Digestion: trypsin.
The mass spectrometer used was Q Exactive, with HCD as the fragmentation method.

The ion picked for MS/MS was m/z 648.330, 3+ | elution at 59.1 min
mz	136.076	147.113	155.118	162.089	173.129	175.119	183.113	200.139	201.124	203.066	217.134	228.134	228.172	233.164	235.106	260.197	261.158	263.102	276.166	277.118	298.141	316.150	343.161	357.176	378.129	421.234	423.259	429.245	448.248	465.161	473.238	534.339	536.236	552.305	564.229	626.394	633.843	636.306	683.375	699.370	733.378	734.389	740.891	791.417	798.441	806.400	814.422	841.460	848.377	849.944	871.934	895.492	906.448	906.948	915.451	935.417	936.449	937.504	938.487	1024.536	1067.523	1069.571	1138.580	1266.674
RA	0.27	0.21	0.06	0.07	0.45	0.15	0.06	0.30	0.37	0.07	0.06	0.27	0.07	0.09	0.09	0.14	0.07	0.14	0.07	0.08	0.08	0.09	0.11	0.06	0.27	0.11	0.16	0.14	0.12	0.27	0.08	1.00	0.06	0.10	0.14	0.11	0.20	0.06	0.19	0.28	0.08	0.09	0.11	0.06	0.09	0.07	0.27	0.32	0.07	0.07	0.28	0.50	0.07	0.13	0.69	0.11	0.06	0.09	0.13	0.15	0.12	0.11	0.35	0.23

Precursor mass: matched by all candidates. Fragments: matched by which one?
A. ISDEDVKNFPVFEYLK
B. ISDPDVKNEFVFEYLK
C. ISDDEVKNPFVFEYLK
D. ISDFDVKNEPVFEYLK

Final answer: D, ISDFDVKNEPVFEYLK. Matched b and y ions by option: 13 for A, 11 for B, 11 for C and 19 for D.

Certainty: almost certain
Fragment matches: y1 = 147.113, y2 = 260.197, y3 = 423.259, y4 = 552.305, y5 = 699.370, y6 = 798.441, y7 = 895.492, y7 2+ = 448.248, y8 = 1024.536, y9 = 1138.580, y10 = 1266.674, y10 2+ = 633.843, y11 2+ = 683.375, y12 2+ = 740.891, y13 2+ = 814.422, y14 2+ = 871.934, y15 2+ = 915.451, b2 = 201.124, b3 = 316.150, y15-H2O 2+ = 906.448, b2-H2O = 183.113, b3-H2O = 298.141, a2 = 173.129, internal SD = 203.066, internal VK = 228.172, internal DF-CO = 235.106, internal DF = 263.102, internal FE = 277.118, internal DFD = 378.129, internal SDFD = 465.161, internal EPVF = 473.238, internal PVFEY = 636.306, imm Y = 136.076, y15-H2O 2+ 13C = 906.948